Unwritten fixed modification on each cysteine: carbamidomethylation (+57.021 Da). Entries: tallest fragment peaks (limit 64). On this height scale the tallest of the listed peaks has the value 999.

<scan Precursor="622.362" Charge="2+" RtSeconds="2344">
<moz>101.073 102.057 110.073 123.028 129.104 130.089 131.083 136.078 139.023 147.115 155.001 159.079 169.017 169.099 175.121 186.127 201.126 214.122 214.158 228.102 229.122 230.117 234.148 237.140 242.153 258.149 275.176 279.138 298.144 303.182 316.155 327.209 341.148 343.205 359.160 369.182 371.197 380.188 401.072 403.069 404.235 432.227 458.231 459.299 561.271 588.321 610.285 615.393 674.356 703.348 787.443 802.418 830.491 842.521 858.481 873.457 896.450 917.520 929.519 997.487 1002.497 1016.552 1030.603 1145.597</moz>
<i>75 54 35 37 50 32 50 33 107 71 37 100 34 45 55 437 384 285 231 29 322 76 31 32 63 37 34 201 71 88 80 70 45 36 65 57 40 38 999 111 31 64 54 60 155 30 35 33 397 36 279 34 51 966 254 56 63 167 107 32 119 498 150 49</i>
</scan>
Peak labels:
147.115	y_1 +K
275.176	y_2 +Q
459.299	y_4 +AI
615.393	y_6 +GV
830.491	y_8 +TN
917.520	y_9 +S
1030.603	y_10 +I
214.122	b_2 +NV
327.209	b_3 +I
129.104	y_1-H2O
130.089	y_1-NH3
258.149	y_2-NH3
186.127	a_2
101.073	imm Q
Hits:
#1 NVISTNGVAIQK, 99%
PTMs: none
Calculated monoisotopic mass: 1242.6932 Da
Matched intensity: 18%
Bond coverage: 7 of 11
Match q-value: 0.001
Source protein: Glycoside hydrolase family 1 protein (CNY62_04770, A0A291C192)
Neutral mass: 1242.709 Da
Order not fixed by the main ion series: N1-V2, T5-N6, G7-V8, A9-I10
Probable second peptide in the scan: VESAAILEEQR [z=2] - y_1 175.121, b_2 229.122, y_2 303.182, b_3 316.155, y_3 432.227, b_5 458.231, y_4 561.271, y_5 674.356, y_6 787.443, y_7 858.481, y_8 929.519, y_9 1016.552, y_10 1145.597

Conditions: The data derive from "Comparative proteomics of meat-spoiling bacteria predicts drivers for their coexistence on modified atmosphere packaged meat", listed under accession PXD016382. Digestion enzyme: trypsin. MS/MS on Q Exactive HF-X, fragmentation by HCD.